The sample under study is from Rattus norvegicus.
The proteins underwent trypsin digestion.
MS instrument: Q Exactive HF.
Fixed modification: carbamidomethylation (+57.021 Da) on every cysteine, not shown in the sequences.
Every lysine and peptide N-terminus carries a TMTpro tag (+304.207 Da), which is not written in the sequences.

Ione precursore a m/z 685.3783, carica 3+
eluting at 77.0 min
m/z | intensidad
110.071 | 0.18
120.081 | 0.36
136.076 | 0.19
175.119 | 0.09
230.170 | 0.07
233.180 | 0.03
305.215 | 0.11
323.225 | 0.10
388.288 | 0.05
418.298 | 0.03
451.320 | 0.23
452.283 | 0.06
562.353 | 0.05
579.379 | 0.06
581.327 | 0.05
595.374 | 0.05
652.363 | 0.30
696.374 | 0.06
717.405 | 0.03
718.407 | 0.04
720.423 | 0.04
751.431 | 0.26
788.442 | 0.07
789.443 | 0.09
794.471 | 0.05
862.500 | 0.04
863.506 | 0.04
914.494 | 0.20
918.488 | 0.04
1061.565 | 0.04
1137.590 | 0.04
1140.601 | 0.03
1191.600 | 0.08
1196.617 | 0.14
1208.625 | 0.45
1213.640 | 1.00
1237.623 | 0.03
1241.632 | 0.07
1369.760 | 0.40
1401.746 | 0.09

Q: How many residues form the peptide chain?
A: 12 residues.

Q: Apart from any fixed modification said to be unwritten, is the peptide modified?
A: None to report.

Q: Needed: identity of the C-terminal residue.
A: Residue: lysine (K).

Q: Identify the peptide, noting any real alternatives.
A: FAEVYFAQSQQK (98%)

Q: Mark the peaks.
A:
451.32,y1
579.38,y2
794.47,y4
452.28,b1
652.36,b3
751.43,b4
914.49,b5
1061.57,b6
562.35,y2-NH3
120.08,imm F
136.08,imm Y
305.22,intact tag

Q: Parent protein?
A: Malectin (Mlec, Q5FVQ4), residues 126 to 137.

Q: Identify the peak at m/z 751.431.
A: m/z 751.431, ion b4, the first 4 residues (FAEV), charge 1+.

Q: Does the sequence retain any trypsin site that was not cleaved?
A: The peptide contains none.

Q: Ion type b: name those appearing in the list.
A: b1, b3, b4, b5 and b6.